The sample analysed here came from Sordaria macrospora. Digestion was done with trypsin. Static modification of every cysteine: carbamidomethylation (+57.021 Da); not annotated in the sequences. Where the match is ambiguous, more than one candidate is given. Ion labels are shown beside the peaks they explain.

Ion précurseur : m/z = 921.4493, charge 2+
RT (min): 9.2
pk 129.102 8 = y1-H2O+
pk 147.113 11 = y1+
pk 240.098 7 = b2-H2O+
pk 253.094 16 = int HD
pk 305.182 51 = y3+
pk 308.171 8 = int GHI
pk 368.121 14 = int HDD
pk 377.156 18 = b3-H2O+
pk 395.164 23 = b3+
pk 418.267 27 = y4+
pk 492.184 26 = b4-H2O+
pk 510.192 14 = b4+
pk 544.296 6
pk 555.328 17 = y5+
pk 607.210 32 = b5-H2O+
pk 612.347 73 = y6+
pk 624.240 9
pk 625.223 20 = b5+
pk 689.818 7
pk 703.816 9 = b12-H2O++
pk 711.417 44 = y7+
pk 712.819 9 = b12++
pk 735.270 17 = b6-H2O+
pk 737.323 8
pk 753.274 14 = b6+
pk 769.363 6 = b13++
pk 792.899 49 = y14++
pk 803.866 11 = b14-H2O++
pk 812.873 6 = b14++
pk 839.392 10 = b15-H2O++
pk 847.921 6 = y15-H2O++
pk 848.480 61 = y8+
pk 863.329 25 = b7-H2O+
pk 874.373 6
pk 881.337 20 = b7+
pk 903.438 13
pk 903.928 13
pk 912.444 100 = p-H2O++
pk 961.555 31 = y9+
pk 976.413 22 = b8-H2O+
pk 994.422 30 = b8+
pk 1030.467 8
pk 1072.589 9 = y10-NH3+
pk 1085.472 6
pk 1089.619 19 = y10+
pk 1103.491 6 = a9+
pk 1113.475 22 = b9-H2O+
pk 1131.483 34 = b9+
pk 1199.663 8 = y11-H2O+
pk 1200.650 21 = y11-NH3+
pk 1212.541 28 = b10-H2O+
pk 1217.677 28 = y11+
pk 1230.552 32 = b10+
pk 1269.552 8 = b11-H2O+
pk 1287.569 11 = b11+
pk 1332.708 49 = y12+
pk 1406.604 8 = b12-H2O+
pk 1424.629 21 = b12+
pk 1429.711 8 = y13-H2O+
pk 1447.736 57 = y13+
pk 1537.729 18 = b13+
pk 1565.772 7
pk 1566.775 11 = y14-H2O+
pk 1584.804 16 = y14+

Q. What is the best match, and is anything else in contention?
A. EQHDDQQLHVGHISAK
Chance of being right: 99%

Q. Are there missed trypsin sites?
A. No missed sites.

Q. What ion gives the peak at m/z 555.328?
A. At m/z 555.328: y5+, corresponding to the last 5 residues (HISAK), charge 1+.

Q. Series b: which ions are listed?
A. b3, b4, b5, b6, b7, b8, b9, b10, b11, b12, b13 and b14.

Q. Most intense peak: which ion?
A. That peak, m/z 912.444, is p-H2O++: the whole peptide after loss of water.